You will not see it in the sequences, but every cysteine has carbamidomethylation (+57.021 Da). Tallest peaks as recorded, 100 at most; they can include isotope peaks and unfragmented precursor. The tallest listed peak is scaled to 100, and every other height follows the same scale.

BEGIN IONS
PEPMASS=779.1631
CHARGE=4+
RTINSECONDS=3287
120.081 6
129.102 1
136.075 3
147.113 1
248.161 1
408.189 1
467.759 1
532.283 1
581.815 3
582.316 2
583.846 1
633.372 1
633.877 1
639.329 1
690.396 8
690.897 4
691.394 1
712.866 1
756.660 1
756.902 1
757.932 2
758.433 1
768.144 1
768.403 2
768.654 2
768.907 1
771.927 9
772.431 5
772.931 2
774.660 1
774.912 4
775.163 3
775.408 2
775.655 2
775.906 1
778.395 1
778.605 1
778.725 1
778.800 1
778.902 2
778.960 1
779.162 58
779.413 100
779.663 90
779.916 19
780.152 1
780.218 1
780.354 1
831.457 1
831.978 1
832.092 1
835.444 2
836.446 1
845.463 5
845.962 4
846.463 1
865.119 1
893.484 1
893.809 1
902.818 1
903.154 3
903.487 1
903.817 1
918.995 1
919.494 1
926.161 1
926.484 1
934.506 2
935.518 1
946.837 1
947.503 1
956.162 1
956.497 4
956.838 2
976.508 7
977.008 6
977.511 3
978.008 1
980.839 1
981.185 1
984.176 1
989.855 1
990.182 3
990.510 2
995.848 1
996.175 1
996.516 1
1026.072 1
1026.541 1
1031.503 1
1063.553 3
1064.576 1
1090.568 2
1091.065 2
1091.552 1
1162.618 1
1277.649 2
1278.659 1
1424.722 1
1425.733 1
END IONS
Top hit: VLRARQQTVGGVNYFFDVEVGRTICTK
Est. probability: 99%
Monoisotopic mass: 3112.6240 Da
Error: -0.2 ppm
Matched intensity: 92%
Bonds covered: 15 of 26
Source protein: Cystatin-SN (CST1, P01037)
Order not fixed by the main ion series: V1-V9, G21-T23
Annotated peaks: 147.113 [y1+], 248.161 [y2+], 408.189 [y3+], 835.444 [y7+], 934.506 [y8+], 467.759 [y8++], 1063.553 [y9+], 532.283 [y9++], 1162.618 [y10+], 581.815 [y10++], 1277.649 [y11+], 639.329 [y11++], 1424.722 [y12+], 712.866 [y12++], 1031.503 [y18++], 583.846 [b11++], 633.372 [b12++], 690.396 [b13++], 771.927 [b14++], 845.463 [b15++], 918.995 [b16++], 976.508 [b17++], 1090.568 [b19++], 865.119 [b23+++], 902.818 [b24+++], 956.162 [b25+++], 989.855 [b26+++], 129.102 [y1-H2O+], 774.660 [precursor-H2O++++], 774.912 [precursor-NH3++++], 779.162 [precursor++++], 120.081 [immonium F], 136.075 [immonium Y], 582.316 [y10++ isotope], 633.877 [b12++ isotope], 690.897 [b13++ isotope], 691.394 [b13++ 2nd isotope], 772.431 [b14++ isotope], 772.931 [b14++ 2nd isotope], 775.163 [precursor-NH3++++ isotope], 775.408 [precursor-NH3++++ 2nd isotope], 775.655 [precursor-NH3++++ 3rd isotope], 779.413 [precursor++++ isotope], 779.663 [precursor++++ 2nd isotope], 779.916 [precursor++++ 3rd isotope], 836.446 [y7+ isotope], 845.962 [b15++ isotope], 846.463 [b15++ 2nd isotope], 903.154 [b24+++ isotope], 903.487 [b24+++ 2nd isotope], 903.817 [b24+++ 3rd isotope], 919.494 [b16++ isotope], 956.497 [b25+++ isotope], 956.838 [b25+++ 2nd isotope], 977.008 [b17++ isotope], 977.511 [b17++ 2nd isotope], 978.008 [b17++ 3rd isotope], 990.182 [b26+++ isotope], 990.510 [b26+++ 2nd isotope], 1091.065 [b19++ isotope], 1278.659 [y11+ isotope], 1425.733 [y12+ isotope]

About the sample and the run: Sample from Homo sapiens. Enzyme: trypsin. Fragmentation | HCD.